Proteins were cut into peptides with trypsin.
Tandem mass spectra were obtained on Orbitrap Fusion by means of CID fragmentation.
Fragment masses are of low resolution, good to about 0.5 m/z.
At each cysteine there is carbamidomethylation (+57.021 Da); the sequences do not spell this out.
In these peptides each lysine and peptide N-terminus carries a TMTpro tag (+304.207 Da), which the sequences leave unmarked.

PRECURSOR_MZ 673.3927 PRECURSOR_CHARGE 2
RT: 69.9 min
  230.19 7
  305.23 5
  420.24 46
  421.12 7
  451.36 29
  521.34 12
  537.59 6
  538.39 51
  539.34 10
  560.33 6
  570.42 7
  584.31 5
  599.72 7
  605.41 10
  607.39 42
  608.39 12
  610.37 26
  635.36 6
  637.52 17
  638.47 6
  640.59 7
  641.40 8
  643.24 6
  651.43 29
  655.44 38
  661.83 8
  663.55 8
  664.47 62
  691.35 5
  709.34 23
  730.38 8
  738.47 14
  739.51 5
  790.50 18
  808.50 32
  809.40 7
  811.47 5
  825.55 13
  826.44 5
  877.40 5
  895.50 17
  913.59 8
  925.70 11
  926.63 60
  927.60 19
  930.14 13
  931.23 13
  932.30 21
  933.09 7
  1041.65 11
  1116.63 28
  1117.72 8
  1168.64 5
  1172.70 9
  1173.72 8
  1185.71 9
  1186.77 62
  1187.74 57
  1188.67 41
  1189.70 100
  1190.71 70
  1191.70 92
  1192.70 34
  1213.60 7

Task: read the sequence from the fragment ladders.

Given a precursor m/z of 673.3927 and a charge of 2+, the neutral mass equals 1344.771 Da.

y ions in order from the C-terminus, measured from water plus a proton (19.018):
y1 451.36: +432.34 = K(+304.21)
y2 538.39: +87.03 = S
y3 637.52: +99.13 = V
y4 738.47: +100.95 = T
y5 825.55: +87.08 = S
y6 926.63: +101.08 = T
Last y ion to whole peptide (MH+): 419.15 = D with the terminal +304.21

Here is the b series, read from the N-terminus and starting from a proton (1.007):
b1 420.24: +419.23 = D with the terminal +304.21
b2 521.34: +101.10 = T
b3 608.39: +87.05 = S
b4 709.34: +100.95 = T
b5 808.50: +99.16 = V
b6 895.50: +87.00 = S
Last b ion to MH+ minus water: 432.27 = K(+304.21)

Peptide: DTSTVSK | calculated mass: 1344.775 Da.

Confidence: 99%
Peak assignments: 420.24: b1+, 421.12: b1+ 13C, 451.36: y1+, 521.34: b2+, 538.39: y2+, 539.34: y2+ 13C, 608.39: b3+, 637.52: y3+, 638.47: y3+ 13C, 664.47: precursor-H2O++, 691.35: b4-H2O+, 709.34: b4+, 738.47: y4+, 739.51: y4+ 13C, 790.50: b5-H2O+, 808.50: b5+, 809.40: b5+ 13C, 825.55: y5+, 826.44: y5+ 13C, 877.40: b6-H2O+, 895.50: b6+, 926.63: y6+, 927.60: y6+ 13C